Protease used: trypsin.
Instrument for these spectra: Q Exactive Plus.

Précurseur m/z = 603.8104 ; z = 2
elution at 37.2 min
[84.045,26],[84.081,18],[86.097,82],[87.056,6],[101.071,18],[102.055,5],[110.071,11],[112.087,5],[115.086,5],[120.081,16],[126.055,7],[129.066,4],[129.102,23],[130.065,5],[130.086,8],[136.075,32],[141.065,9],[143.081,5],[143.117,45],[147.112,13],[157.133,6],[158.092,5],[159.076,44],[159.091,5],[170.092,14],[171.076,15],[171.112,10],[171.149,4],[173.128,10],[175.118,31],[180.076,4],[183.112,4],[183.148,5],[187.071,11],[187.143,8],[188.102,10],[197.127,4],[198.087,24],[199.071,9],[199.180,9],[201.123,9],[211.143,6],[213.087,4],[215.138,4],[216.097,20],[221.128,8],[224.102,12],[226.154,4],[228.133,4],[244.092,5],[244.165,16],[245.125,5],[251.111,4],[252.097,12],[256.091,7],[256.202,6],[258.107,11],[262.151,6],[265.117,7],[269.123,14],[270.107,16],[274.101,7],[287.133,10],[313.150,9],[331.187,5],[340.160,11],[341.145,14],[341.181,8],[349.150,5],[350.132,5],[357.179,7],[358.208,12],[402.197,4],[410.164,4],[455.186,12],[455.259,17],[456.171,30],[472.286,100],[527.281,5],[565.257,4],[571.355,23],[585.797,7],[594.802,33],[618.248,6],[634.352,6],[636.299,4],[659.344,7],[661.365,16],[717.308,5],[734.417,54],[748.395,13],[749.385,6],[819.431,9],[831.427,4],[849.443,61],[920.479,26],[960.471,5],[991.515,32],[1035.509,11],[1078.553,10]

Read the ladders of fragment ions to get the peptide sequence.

The 2+ precursor ion, m/z 603.8104, has neutral mass 1205.606 Da.

The y series goes from the C-terminus, and its starting value is water plus a proton (19.018):
y1 175.118: +156.100 = R
y2 262.151: +87.033 = S
y4 472.286: +210.135 = maybe L/I + P; order not shown
y5 571.355: +99.069 = V
y6 734.417: +163.062 = Y
y7 849.443: +115.026 = D
y8 920.479: +71.036 = A
y9 991.515: +71.036 = A
y10 1078.553: +87.038 = S
The whole peptide (MH+) lies 128.06 above the last y ion, matching Q

b series, N-terminal end first, starting from the mass of a proton (1.007):
b2 216.097: +215.090 = maybe N + T, or Q + S; order not shown
b3 287.133: +71.036 = A

From these steps alone: QSAADYV<210.135>SR.

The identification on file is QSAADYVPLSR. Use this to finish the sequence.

Gap 210.135 -> PL (210.137)
The whole peptide comes to 1205.604 Da, against 1205.606 measured.

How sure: 0.99
What each peak is: y1 175.12 | y2 262.15 | y4 472.29 | y5 571.36 | y6 734.42 | y7 849.44 | y8 920.48 | y9 991.52 | y10 1078.55 | b2 216.10 | b3 287.13 | y1-NH3 158.09 | y2-NH3 245.13 | y3-NH3 358.21 | y4-NH3 455.26 | y7-H2O 831.43 | b2-H2O 198.09 | b2-NH3 199.07 | b3-H2O 269.12 | b3-NH3 270.11 | b4-H2O 340.16 | b4-NH3 341.15 | b5-H2O 455.19 | b5-NH3 456.17 | b6-H2O 618.25 | a1 101.07 | a2 188.10 | precursor-H2O++ 594.80 | int(AA-CO) 115.09 | int(SA-H2O) 141.07 | int(AA) 143.08 | int(SA) 159.08 | int(LS-CO) 173.13 | int(LS-H2O) 183.11 | int(PL-CO) 183.15 | int(AD) 187.07 | int(VP) 197.13 | int(LS) 201.12 | int(PL) 211.14 | int(AAD) 258.11 | int(ADY) 350.13 | imm. Q-NH3 84.05 | imm. L/I 86.10 | imm. R-NH3 112.09 | imm. Y 136.08